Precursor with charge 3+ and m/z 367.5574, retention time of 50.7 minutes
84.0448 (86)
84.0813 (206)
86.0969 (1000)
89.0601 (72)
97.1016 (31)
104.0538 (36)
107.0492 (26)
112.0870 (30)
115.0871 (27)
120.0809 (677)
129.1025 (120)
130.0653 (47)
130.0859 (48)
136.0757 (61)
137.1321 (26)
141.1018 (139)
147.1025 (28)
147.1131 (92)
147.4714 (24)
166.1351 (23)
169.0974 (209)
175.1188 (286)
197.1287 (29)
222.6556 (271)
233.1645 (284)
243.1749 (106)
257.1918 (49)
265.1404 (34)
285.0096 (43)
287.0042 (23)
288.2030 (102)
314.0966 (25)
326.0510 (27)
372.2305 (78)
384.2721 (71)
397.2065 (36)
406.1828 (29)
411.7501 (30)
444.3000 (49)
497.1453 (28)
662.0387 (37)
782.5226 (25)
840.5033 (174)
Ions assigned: 175.1188 [y1+ +R] | 444.3000 [y3+ +IR] | 222.6556 [y3++] | 372.2305 [y6++ +AID] | 840.5033 [y7+ +P] | 411.7501 [y7-H2O++] | 233.1645 [a2+] | 141.1018 [int. PA-CO] | 169.0974 [int. PA] | 397.2065 [int. PAID] | 86.0969 [L/I immonium] | 112.0870 [R-NH3 immonium] | 120.0809 [F immonium]
Candidates: {"IFPAIDIRR": 0.60, "IFPALDIRR": 0.25, "none of these": 0.15}

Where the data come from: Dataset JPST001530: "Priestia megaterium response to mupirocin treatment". organism=Priestia megaterium NBRC 15308 = ATCC 14581. Experimental condition: strain: NBRC 15308 (ATCC 14581). Digested with trypsin. Data acquired on Q Exactive.